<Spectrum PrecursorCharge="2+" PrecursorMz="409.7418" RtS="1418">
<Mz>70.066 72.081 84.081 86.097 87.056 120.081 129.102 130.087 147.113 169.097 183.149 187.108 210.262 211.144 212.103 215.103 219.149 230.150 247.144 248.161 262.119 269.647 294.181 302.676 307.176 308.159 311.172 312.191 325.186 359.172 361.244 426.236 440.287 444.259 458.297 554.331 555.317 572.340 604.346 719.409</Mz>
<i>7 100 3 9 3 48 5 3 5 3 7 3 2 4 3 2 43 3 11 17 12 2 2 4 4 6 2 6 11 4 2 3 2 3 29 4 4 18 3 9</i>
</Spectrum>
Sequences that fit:
- VFNPITK (confidence 99%)
PTMs: none
Explained intensity: 92%
Cleavages seen: 6 of 6
Neutral mass: 817.469 Da
Order taken from the database: none
What each peak is:
70.066 imm. P
72.081 imm. V
84.081 imm. K-NH3
86.097 imm. L/I
87.056 imm. N
120.081 imm. F
129.102 y1-H2O
130.087 y1-NH3
147.113 y1
183.149 int. PI-CO
211.144 int. PI
212.103 int. NP
219.149 a2
230.150 y2-H2O
247.144 b2
248.161 y2
262.119 int. FN
294.181 int. PIT-H2O
312.191 int. PIT
325.186 int. NPI
359.172 int. FNP
361.244 y3
426.236 int. NPIT
440.287 y4-H2O
458.297 y4
554.331 y5-H2O
555.317 y5-NH3
572.340 y5
719.409 y6

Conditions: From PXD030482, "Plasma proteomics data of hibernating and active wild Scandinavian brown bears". Sample from Ursus arctos arctos. Experimental condition: material: blood plasma (EDTA); extract: 50K MWCO filter permeate. The digestion used trypsin. Instrument used: Q Exactive HF. Fragmentation used: HCD.